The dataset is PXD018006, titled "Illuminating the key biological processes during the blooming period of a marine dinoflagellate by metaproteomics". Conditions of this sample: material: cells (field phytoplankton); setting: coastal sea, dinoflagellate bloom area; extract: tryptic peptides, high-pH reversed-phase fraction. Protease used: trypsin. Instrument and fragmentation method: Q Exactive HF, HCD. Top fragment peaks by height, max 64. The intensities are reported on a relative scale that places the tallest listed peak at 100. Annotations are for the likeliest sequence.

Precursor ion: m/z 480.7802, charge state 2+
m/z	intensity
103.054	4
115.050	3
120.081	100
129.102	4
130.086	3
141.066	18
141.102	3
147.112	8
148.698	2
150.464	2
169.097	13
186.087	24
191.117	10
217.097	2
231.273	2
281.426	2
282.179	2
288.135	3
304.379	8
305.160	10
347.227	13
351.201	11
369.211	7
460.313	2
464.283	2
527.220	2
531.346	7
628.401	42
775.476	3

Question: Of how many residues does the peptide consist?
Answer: Residues: 10.

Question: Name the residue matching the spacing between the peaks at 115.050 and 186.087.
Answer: Here the gap is 71.037, a match for alanine (A) with its residue mass of 71.037.

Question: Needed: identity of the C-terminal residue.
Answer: Lysine, written K.

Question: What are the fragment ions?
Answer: 147.112 = y1 +K; 347.227 = y3 +SL; 460.313 = y4 +I; 531.346 = y5 +A; 628.401 = y6 +P; 775.476 = y7 +F; 115.050 = b2 +GG; 186.087 = b3 +A; 129.102 = y1-H2O; 130.086 = y1-NH3; 141.102 = internal PA-CO; 169.097 = internal PA; 282.179 = internal PAI; 369.211 = internal PAIS; 120.081 = immonium F

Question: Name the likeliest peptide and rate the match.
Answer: GGAFPAISLK - 0.99

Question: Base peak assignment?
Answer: Identity of m/z 120.081: immonium F - the immonium ion of phenylalanine.

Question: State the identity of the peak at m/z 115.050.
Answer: That peak, m/z 115.050, is b2: the first 2 residues (GG), charge 1+.

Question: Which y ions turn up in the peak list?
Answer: y1, y3, y4, y5, y6 and y7.

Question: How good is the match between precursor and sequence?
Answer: The calculated m/z is 480.7793, so the error is +1.9 ppm.